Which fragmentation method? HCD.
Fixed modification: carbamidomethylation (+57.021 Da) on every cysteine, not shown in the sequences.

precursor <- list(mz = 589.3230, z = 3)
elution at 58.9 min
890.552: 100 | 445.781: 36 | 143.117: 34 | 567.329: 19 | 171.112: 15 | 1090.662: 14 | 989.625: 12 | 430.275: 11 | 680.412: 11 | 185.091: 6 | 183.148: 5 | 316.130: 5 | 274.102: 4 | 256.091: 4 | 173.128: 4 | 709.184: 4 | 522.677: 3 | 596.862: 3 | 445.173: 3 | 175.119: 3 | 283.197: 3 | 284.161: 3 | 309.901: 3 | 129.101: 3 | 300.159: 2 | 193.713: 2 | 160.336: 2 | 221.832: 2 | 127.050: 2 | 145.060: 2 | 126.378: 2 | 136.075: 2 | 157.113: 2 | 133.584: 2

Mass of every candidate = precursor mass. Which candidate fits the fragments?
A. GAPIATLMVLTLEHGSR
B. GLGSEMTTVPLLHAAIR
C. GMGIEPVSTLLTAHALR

It's B: GLGSEMTTVPLLHAAIR. b and y ions matched in the spectrum: 1 for A, 9 for B and 2 for C.

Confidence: near certain, 99%
Fragment ions: int. GS-H2O at 127.05; a2+ at 143.12; int. GS at 145.06; b2+ at 171.11; y1+ at 175.12; int. GSE-H2O at 256.09; int. GSE at 274.10; y4+ at 430.28; y8++ at 445.78; y5+ at 567.33; y6+ at 680.41; y8+ at 890.55; y9+ at 989.63; y10+ at 1090.66